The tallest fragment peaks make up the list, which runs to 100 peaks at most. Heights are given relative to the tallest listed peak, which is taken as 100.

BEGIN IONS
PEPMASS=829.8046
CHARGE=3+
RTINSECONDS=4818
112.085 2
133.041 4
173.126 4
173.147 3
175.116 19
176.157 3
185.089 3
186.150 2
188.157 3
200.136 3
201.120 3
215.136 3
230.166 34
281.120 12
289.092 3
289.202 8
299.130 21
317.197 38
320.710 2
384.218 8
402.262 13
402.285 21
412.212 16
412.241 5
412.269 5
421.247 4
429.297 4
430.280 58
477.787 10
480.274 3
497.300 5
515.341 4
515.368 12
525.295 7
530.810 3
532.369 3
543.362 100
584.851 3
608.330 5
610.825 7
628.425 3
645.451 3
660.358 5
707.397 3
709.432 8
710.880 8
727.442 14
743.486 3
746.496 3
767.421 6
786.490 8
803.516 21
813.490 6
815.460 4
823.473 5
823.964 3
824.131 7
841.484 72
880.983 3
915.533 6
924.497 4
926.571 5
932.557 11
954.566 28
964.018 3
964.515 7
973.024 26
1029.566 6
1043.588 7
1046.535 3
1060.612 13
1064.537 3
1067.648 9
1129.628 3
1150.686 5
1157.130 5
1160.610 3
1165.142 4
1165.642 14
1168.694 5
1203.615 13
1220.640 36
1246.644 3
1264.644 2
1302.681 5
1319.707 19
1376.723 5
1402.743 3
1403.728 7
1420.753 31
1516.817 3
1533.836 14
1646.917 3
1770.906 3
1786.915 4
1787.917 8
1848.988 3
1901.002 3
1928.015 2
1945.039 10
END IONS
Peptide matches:
1. [+229.1629]-SILPSNLLTVC[+57.0215]QEGTLK[+229.1629]R	99%
Formula: C103[13C]8H193N27[15N]2O32S
Calculated mass: 2486.4296 Da
Precursor mass error: -15.1 ppm
Protein: Phosphatidylinositol 4-kinase alpha (Pi4ka, E9Q3L2)
Residues: 239-256
Protein's organism: Mus musculus
Neutral mass: 2486.392 Da
Fragment annotation:
175.116	y1 +R
532.369	y2 +K[+229.1629]
645.451	y3 +L
746.496	y4 +T
803.516	y5 +G
402.262	y5^2+
932.557	y6 +E
1060.612	y7 +Q
530.810	y7^2+
1220.640	y8 +C[+57.0215]
610.825	y8^2+
1319.707	y9 +V
660.358	y9^2+
1420.753	y10 +T
710.880	y10^2+
1533.836	y11 +L
767.421	y11^2+
1646.917	y12 +L
823.964	y12^2+
880.983	y13^2+ +N
924.497	y14^2+ +S
1945.039	y15 +P
973.024	y15^2+
1029.566	y16^2+ +L
317.197	b1 +[+229.1629]-S
430.280	b2 +I
543.362	b3 +L
727.442	b5 +PS
841.484	b6 +N
954.566	b7 +L
1067.648	b8 +L
1168.694	b9 +T
515.341	y2-NH3
628.425	y3-NH3
786.490	y5-NH3
915.533	y6-NH3
1043.588	y7-NH3
1203.615	y8-NH3
1302.681	y9-NH3
1402.743	y10-H2O
1403.728	y10-NH3
1516.817	y11-NH3
1928.015	y15-NH3
964.018	y15-H2O^2+
964.515	y15-NH3^2+
412.269	b2-H2O
709.432	b5-H2O
823.473	b6-H2O
1150.686	b9-H2O
289.202	a1
402.285	a2
515.368	a3
813.490	a6
926.571	a7
824.131	precursor-NH3^3+
173.126	int TV-CO
185.089	int PS
201.120	int TV
215.136	int LT
281.120	int PSN-H2O
289.092	int C[+57.0215]Q
299.130	int PSN
412.212	int LPSN
525.295	int PSNLL
112.085	immonium R-NH3
133.041	immonium C(cam)
230.166	cleaved tag

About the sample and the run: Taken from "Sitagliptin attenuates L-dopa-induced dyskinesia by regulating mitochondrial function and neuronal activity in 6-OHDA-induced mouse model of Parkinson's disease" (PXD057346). The sample originates from Mus musculus. The sample: run type: fraction series; material: striatum; mixed conditions: vehicle + L-dopa and sitagliptin + L-dopa; fraction: fraction 03. For digestion, trypsin was used. The mass spectrometer used was Orbitrap Exploris 240, with HCD as the fragmentation method.